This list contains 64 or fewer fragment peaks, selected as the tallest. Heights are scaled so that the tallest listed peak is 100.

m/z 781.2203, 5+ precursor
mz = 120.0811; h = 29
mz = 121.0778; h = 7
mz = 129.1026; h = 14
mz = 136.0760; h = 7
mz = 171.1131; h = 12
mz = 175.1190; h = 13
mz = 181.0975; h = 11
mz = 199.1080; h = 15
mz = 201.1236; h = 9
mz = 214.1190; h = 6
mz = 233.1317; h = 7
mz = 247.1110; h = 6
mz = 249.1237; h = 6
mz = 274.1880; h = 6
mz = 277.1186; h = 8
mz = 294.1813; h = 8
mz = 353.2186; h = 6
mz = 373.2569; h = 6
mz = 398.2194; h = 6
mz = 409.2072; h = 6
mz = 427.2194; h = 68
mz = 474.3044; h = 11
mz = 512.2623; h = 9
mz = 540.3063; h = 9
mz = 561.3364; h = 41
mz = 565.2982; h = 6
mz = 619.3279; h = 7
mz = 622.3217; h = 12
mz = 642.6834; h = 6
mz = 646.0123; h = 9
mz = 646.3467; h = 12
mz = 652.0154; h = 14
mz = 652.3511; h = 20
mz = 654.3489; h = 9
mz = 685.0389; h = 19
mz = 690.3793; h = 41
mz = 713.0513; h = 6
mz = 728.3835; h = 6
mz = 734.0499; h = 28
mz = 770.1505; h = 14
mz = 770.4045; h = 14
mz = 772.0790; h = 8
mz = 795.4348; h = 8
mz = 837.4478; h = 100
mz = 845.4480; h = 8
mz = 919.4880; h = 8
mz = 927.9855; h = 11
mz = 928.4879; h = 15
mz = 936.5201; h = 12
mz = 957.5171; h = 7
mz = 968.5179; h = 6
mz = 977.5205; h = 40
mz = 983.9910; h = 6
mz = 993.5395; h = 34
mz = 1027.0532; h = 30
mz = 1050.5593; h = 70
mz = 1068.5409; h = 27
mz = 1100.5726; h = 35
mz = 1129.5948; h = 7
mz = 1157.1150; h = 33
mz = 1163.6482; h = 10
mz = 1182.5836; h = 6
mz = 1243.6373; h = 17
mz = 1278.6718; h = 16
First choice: IFHNPHVNVANPKPTSTVVM[Oxidation]IPTIDLGGVFESTVVR
Confidence: high, 99%
Competing matches: none close
Calculated monoisotopic mass: 3901.0560 Da | Precursor mass error: +2.3 ppm | From protein: Probable 2-oxoacid dependent dioxygenase (GSL-OH, Q9SKK4) | Residues: 35-70 | Species: Arabidopsis thaliana
Interpreted peaks:
y1	175.1190
y2	274.1880
y3	373.2569
y4	474.3044
y5	561.3364
y6	690.3793
y7	837.4478
y8	936.5201
y9	993.5395
y10	1050.5593
y11	1163.6482
y12	1278.6718
y15++	795.4348
b3	398.2194
b4	512.2623
b7	845.4480
b10	1129.5948
b10++	565.2982
b11	1243.6373
b11++	622.3217
b17++	927.9855
b18++	977.5205
b18+++	652.0154
b19++	1027.0532
b19+++	685.0389
b20++	1100.5726
b20+++	734.0499
b21++	1157.1150
y8-NH3	919.4880
b18-H2O++	968.5179
internal VA	171.1131
internal PT-H2O	181.0975
internal PT	199.1080
internal TV	201.1236
internal VN	214.1190
internal VM[Oxidation]	247.1110
internal FE-CO	249.1237
internal FE	277.1186
internal PTID	427.2194
internal PTIDL	540.3063
Imm-F	120.0811
b18+++ isotope	652.3511
b17++ isotope	928.4879

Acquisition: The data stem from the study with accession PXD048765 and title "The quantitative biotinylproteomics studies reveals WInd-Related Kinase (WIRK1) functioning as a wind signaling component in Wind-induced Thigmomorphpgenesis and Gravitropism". The analysed material came from Arabidopsis thaliana. Experimental condition: material: aerial parts; treatment: wind 4 m/s for 5 min; genotype: MKK2-TurboID transgenic. Instrument of acquisition: Orbitrap Fusion Lumos.